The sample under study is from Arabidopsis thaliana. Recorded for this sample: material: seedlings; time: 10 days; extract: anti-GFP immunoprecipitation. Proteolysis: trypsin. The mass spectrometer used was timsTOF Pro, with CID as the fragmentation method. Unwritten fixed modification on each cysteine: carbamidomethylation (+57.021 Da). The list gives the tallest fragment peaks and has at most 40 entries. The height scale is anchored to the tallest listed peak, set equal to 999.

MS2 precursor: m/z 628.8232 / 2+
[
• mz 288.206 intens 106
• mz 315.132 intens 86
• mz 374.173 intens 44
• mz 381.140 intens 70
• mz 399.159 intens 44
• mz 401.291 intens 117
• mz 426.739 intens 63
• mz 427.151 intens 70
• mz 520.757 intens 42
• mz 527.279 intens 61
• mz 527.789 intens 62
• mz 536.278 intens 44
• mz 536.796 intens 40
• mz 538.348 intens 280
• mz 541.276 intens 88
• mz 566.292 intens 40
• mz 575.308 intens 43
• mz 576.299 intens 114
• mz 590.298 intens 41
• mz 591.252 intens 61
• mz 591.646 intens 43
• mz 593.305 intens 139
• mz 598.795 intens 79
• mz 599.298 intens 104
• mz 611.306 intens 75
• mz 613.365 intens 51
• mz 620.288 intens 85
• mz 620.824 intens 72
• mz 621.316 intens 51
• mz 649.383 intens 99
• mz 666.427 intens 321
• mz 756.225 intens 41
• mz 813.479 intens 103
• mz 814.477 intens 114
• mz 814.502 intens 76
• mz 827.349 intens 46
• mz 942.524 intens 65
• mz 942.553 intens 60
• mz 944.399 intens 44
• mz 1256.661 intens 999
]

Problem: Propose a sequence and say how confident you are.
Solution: ANEEFQHILR
Match confidence: 99%

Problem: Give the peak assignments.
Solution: y2 = 288.21 | b3 = 315.13 | y3 = 401.29 | b4-NH3 = 427.15 | y8-H2O++ = 527.28 | y8++ = 536.28 | y4 = 538.35 | b5 = 591.25 | y9++ = 593.31 | y5-NH3 = 649.38 | y6 = 813.48 | y7 = 942.52

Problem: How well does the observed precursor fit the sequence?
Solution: By calculation the m/z is 628.8227, which means an error of +0.7 ppm.

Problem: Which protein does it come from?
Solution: Small ribosomal subunit protein uS13z/uS13y/uS13x (RPS18A, P34788), residues 5 to 14 (not unique: other genes encoding it, 2).

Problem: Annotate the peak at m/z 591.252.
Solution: The signal at m/z 591.252 is annotated b5: the first 5 residues (ANEEF), charge 1+.

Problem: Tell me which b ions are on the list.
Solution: b3 and b5.